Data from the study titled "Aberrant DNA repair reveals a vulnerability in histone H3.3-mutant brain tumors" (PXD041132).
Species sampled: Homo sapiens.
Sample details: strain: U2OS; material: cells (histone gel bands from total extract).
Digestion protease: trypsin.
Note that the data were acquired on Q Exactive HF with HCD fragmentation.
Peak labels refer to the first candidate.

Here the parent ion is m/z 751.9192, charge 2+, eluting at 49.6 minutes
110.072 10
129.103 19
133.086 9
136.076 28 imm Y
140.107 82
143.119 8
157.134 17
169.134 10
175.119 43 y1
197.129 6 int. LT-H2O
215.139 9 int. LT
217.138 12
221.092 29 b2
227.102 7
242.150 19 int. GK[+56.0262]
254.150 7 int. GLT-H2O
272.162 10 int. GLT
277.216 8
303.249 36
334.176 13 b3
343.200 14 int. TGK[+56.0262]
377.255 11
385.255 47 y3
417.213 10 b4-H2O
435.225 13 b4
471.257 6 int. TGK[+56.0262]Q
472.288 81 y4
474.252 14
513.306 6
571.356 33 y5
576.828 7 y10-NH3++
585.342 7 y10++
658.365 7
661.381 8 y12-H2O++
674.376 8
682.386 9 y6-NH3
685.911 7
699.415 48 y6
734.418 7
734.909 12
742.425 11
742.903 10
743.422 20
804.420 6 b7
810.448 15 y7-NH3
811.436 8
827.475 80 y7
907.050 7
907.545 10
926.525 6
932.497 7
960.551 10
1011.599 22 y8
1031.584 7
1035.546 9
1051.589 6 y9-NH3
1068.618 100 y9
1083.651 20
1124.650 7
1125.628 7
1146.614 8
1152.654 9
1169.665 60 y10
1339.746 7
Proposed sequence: YGLTGK[+56.0262]QQVSPIR (0.90)
Modified residues: propionylation on K6; Precursor mass error: -1.0 ppm; Bonds covered: 10 of 12; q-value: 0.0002; Protein match: ATP-binding cassette sub-family F member 2 (ABCF2, Q9UG63); Location: 503-515; Organism: Homo sapiens; Neutral mass: 1501.824 Da